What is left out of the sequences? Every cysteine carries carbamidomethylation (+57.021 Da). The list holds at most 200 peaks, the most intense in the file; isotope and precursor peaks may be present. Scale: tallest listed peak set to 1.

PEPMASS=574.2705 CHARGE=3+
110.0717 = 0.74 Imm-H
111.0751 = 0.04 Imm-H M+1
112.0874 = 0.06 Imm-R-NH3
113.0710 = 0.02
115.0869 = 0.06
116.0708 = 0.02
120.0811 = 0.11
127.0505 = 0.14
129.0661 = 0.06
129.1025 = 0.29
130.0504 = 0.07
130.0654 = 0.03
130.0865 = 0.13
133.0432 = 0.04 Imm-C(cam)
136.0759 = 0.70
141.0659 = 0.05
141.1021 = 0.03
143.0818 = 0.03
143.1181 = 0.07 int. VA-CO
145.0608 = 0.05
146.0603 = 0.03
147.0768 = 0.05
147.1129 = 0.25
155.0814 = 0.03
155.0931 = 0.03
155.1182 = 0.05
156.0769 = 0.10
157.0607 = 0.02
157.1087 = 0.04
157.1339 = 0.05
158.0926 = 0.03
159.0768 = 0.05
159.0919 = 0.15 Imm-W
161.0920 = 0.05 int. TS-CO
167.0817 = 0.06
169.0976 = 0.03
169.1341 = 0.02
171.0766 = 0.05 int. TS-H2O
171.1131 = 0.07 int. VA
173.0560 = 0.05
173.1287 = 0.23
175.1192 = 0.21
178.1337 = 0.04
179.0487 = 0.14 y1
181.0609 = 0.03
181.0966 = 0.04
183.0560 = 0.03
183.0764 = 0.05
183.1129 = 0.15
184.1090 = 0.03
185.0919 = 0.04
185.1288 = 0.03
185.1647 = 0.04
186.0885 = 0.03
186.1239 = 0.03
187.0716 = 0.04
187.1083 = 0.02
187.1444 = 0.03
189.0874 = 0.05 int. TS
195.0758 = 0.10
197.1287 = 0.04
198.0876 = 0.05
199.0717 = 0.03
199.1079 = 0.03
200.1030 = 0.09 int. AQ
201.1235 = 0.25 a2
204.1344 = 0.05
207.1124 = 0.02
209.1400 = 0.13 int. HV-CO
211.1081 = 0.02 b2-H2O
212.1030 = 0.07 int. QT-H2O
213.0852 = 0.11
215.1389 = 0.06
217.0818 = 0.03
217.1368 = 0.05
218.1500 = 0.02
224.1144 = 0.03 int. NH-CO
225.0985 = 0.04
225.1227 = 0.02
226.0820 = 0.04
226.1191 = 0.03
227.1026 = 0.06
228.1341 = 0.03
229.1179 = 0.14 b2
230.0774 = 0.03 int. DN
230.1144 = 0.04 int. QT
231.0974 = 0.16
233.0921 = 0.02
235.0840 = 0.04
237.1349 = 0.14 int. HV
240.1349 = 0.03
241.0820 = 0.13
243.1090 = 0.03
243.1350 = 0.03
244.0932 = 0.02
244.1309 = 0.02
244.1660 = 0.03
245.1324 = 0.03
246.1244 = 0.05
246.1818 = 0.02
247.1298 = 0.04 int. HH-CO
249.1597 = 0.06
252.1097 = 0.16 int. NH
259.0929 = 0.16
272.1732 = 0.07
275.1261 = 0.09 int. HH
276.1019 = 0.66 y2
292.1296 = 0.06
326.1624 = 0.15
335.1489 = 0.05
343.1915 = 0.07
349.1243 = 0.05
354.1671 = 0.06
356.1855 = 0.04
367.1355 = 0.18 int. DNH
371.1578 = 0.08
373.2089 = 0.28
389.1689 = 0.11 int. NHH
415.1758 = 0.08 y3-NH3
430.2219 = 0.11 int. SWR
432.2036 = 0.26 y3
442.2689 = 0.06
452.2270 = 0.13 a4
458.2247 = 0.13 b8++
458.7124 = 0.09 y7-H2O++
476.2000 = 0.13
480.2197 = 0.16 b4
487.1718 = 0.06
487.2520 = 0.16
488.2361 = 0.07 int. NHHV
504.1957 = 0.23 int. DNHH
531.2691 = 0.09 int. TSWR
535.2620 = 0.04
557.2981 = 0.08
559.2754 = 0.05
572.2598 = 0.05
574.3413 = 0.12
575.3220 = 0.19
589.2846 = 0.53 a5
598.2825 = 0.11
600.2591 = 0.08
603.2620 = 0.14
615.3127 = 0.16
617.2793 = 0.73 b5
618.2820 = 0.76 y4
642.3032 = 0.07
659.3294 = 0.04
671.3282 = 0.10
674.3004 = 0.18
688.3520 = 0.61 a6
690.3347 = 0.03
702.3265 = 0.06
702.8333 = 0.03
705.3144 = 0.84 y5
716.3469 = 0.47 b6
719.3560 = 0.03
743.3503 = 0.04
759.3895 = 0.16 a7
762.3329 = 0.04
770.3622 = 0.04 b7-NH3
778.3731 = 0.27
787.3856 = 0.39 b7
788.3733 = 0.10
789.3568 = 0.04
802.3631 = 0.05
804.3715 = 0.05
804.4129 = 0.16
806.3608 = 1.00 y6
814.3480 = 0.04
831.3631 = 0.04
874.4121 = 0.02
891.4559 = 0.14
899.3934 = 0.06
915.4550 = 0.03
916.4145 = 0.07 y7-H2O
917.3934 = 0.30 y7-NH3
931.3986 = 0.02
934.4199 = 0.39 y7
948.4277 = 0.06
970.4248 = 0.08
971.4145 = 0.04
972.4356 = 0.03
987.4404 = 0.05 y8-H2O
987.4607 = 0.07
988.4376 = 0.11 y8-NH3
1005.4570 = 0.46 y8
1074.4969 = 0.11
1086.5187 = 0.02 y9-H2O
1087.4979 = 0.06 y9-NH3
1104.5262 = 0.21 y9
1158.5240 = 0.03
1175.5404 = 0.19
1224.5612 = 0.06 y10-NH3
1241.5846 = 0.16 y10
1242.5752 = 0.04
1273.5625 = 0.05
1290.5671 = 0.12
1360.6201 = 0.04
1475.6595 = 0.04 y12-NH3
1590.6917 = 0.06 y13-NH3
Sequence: LDNHHVAQTSWRPC, 0.99
Calculated mass: 1719.7900 Da | Precursor error: -0.2 ppm | Bonds covered: 11 of 13 | Protein: protein kinase C (LOC118263990, A0A9R0CX28) | Position in protein: 414-427 | Specificity: one end was not made by the enzyme

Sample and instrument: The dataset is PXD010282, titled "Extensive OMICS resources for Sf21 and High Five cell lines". The study covers Spodoptera frugiperda and Trichoplusia ni. The sample was digested using trypsin. Charge deconvolution was applied to those fragments whose charge was readable.